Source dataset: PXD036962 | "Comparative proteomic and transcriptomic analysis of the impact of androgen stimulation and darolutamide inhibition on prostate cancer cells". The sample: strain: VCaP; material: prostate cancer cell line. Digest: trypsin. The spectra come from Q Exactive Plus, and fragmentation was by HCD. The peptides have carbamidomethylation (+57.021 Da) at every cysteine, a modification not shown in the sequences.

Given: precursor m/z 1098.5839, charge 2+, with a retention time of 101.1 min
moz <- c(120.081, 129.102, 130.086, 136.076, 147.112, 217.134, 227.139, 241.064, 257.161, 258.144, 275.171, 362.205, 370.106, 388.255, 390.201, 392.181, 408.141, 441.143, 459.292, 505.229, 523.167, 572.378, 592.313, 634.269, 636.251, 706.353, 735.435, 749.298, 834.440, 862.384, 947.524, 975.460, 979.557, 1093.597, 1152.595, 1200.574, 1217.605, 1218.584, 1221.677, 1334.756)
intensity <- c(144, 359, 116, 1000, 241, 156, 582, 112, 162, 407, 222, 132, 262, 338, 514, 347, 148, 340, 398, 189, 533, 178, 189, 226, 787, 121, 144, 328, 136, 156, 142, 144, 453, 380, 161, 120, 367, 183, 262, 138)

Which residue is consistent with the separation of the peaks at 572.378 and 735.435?
Gap 163.057: tyrosine (Y), residue mass 163.063.

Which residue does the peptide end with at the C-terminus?
Lysine, i.e. K.

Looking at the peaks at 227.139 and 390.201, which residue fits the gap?
Observed difference: 163.062. Matching residue: tyrosine (Y). Residue mass: 163.063.

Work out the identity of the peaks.
F immonium 120.081
y1-H2O 129.102
y1-NH3 130.086
Y immonium 136.076
y1 147.112
b2 227.139
y2-H2O 257.161
y2-NH3 258.144
y2 275.171
a3 362.205
y3 388.255
b3 390.201
int LYD 392.181
int YDE 408.141
y4 459.292
b4 505.229
int YDED 523.167
y5 572.378
int PFYLA 592.313
b5 634.269
y6 735.435
b6 749.298
b7 862.384
b8 975.460
y8 979.557
y9 1093.597
b10-NH3 1200.574
b10 1217.605

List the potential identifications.
- [Acetyl]-ALYDEDLLKNPFYLALQK | 0.99

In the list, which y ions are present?
y1, y2, y3, y4, y5, y6, y8 and y9.

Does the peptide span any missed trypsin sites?
1 left uncut: after K9.

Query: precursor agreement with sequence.
theoretical_mz=1098.5830; error=+0.8 ppm.

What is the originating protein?
Ankyrin repeat domain-containing protein 27 (ANKRD27, Q96NW4), residues 2 to 19.